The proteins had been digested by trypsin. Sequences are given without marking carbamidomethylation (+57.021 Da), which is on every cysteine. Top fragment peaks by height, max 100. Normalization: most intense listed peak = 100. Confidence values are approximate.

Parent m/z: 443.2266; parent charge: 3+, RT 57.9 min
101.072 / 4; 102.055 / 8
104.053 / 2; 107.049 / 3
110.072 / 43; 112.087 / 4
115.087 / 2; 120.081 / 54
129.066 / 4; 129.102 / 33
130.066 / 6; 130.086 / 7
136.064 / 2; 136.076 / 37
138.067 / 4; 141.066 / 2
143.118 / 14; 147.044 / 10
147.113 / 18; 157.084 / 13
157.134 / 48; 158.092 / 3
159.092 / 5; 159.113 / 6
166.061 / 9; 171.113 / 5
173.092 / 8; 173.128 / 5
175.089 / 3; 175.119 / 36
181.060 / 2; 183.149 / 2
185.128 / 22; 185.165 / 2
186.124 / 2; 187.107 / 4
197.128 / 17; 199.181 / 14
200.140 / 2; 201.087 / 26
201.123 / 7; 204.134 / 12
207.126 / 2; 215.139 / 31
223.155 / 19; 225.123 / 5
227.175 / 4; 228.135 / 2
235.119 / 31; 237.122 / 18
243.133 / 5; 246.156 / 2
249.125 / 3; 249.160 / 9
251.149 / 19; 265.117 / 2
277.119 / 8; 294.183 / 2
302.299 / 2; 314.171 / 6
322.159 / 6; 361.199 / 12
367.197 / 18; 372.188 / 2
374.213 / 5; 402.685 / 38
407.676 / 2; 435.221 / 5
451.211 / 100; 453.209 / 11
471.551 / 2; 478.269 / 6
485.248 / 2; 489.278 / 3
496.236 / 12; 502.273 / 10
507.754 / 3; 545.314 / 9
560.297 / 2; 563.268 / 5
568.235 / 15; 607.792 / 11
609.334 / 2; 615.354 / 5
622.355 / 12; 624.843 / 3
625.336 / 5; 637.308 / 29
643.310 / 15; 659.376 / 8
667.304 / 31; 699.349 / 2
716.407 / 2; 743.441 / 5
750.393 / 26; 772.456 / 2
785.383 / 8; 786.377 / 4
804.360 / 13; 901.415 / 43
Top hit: LAEIPHVDYDR (99%)
PTMs: none
Elemental formula: C59H90N16O19
Bonds covered: 9 of 10
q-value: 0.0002
Stretches of unproven order: Y9-D10
Marked peaks: 175.119 y1, 453.209 y3, 568.235 y4, 667.304 y5, 804.360 y6, 402.685 y6 2+, 901.415 y7, 451.211 y7 2+, 507.754 y8 2+, 607.792 y10 2+, 185.128 b2, 314.171 b3, 158.092 y1-NH3, 563.268 y9-H2O 2+, 157.134 a2, 102.055 imm. E, 110.072 imm. H, 112.087 imm. R-NH3, 136.076 imm. Y